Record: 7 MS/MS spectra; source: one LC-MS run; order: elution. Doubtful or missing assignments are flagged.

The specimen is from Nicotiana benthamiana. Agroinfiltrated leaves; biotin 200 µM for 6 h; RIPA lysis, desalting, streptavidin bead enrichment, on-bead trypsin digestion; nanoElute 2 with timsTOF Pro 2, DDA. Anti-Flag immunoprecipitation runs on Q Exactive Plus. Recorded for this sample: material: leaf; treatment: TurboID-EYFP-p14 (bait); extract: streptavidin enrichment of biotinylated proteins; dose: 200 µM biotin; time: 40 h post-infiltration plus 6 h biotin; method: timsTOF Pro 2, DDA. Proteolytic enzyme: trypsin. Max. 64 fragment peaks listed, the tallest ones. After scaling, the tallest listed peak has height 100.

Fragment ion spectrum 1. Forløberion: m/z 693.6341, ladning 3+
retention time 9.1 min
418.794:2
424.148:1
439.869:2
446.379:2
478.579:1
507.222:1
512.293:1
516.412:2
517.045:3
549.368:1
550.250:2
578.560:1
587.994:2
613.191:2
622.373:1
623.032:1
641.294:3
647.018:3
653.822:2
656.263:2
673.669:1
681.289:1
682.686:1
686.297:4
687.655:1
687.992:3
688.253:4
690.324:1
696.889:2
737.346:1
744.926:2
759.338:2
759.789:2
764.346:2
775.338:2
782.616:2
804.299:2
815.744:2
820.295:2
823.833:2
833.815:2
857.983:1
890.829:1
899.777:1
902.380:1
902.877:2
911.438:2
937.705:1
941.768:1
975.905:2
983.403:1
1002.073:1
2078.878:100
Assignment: LYDNSDGPDQM[+15.9949]NSNHTVR, 60%
Observed mass: 2077.880 Da
Interpreted peaks:
- precursor, 2078.878
- y12^2, 686.297
- y17^2, 983.403
- y4, 512.293

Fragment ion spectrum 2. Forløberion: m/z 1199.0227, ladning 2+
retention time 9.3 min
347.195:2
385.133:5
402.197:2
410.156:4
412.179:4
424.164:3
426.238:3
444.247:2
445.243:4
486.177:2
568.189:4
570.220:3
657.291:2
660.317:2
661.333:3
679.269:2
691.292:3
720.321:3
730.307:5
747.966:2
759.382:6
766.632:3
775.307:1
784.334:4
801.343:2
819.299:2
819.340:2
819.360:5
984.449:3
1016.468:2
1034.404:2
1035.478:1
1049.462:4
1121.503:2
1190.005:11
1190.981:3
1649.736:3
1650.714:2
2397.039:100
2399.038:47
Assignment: AAGTESSSGAPSSGESM[+15.9949]QVDTPAEK, 90%
Intensity explained: 56% | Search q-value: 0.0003 | Observed mass: 2396.031 Da | Stretches of unproven order: A1-S8, P11-E15, S16-Q18, D20-T21, A23-K25
Interpreted peaks:
- precursor, 2397.039
- precursor-H2O^2, 1190.005
- y7, 759.382
- b9-H2O, 730.307
- b5-H2O, 412.179
- y4-H2O, 426.238
- b8, 691.292
- y16, 1649.736
- y3, 347.195
- y6, 660.317
- b10, 819.340
- y10, 1121.503
- y4, 444.247
- b10-H2O, 801.343
- y9-H2O, 1016.468

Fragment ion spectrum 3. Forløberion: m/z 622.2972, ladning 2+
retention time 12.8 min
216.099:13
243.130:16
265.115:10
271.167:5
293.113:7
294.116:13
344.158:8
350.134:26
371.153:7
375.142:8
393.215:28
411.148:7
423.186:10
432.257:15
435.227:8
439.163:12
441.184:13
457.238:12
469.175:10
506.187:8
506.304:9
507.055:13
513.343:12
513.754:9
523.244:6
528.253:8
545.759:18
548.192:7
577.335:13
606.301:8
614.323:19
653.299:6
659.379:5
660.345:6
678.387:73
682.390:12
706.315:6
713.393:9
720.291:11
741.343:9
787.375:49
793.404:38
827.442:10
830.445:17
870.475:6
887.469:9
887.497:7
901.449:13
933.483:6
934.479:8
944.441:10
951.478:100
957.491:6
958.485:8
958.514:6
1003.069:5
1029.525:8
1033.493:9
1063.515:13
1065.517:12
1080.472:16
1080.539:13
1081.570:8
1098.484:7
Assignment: YEGTDTAIM[+15.9949]VK, 99%
Intensity explained: 40% | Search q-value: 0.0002 | Observed mass: 1242.580 Da | Stretches of unproven order: M9-K11
Interpreted peaks:
- y9, 951.478
- y6, 678.387
- y7, 793.404
- y3, 393.215
- b3, 350.134
- y10, 1080.539
- y10-NH3, 1063.515
- y5, 577.335
- b7-H2O, 720.291
- a2, 265.115
- y4, 506.304
- b2, 293.113
- b5-H2O, 548.192
- y9-H2O, 933.483

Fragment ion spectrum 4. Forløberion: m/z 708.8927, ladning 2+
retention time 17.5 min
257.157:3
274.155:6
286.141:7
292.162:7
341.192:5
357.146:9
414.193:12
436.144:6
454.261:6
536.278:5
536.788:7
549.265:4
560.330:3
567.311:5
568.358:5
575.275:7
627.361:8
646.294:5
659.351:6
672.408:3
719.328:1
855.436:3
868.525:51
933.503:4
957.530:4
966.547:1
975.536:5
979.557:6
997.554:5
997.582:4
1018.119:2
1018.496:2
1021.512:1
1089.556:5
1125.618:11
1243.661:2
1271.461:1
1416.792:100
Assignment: YKQEPVLVVADR, 99%
Intensity explained: 32% | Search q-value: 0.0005 | Observed mass: 1415.771 Da | Stretches of unproven order: P5-V6, L7-V8, V9-R12
Interpreted peaks:
- y8, 868.525
- y10, 1125.618
- y11^2, 627.361
- b2, 292.162
- y9-H2O, 979.557
- b2-H2O, 274.155
- y9, 997.554
- b4, 549.265
- b8, 957.530
- y6, 672.408

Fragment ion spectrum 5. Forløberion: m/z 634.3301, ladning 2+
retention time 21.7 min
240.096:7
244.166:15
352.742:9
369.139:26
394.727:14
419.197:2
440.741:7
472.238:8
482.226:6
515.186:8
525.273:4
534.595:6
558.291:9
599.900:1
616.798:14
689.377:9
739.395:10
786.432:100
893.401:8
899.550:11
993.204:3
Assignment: [-17.0265]-QQELPLSSSAPK, 90%
Intensity explained: 65% | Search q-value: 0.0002 | Observed mass: 1266.646 Da | Stretches of unproven order: Q1-Q2, L6-A10, P11-K12
Interpreted peaks:
- y8, 786.432
- b3, 369.139
- y2, 244.166
- y7, 689.377
- y6-H2O, 558.291
- y5-NH3, 472.238
- b2, 240.096
- b4, 482.226

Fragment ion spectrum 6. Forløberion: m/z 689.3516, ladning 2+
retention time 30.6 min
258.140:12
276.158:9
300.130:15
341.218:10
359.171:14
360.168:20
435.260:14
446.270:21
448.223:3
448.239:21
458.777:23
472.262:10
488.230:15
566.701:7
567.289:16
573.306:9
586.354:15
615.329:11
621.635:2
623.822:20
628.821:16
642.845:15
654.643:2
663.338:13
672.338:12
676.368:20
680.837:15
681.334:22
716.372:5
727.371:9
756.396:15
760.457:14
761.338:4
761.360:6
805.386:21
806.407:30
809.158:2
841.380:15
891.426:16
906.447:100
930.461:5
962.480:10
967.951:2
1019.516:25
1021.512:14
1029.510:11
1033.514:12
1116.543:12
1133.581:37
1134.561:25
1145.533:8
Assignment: MINLTDELTAEK, 99%
Intensity explained: 46% | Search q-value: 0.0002 | Observed mass: 1376.689 Da | Stretches of unproven order: D6-L8, T9-A10, E11-K12
Interpreted peaks:
- y8, 906.447
- y10, 1133.581
- y9, 1019.516
- precursor-NH3^2 M+1, 681.334
- y4, 448.239
- y7, 805.386
- y11^2, 623.822
- y10^2, 567.289
- precursor-NH3^2, 680.837
- b3, 359.171
- y2-H2O, 258.140
- y10-NH3, 1116.543
- b4, 472.262
- internal INL, 341.218
- y2, 276.158
- b5, 573.306
- b8, 930.461

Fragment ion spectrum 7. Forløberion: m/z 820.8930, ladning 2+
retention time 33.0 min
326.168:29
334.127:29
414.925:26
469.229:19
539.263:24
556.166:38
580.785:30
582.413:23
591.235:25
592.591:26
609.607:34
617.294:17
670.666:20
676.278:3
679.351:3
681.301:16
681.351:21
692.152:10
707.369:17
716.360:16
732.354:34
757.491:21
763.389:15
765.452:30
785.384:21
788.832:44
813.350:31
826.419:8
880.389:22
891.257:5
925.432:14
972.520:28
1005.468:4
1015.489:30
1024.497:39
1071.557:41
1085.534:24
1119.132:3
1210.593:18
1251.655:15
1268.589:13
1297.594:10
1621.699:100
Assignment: ELTSWVIYSEEER, 90%
Intensity explained: 14% | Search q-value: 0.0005 | Observed mass: 1639.771 Da | Stretches of unproven order: E1-T3, I7-R13
Interpreted peaks:
- y8, 1024.497
- b3-H2O, 326.168
- y9, 1210.593
- b5, 617.294
- b6, 716.360
- y7, 925.432
- y10, 1297.594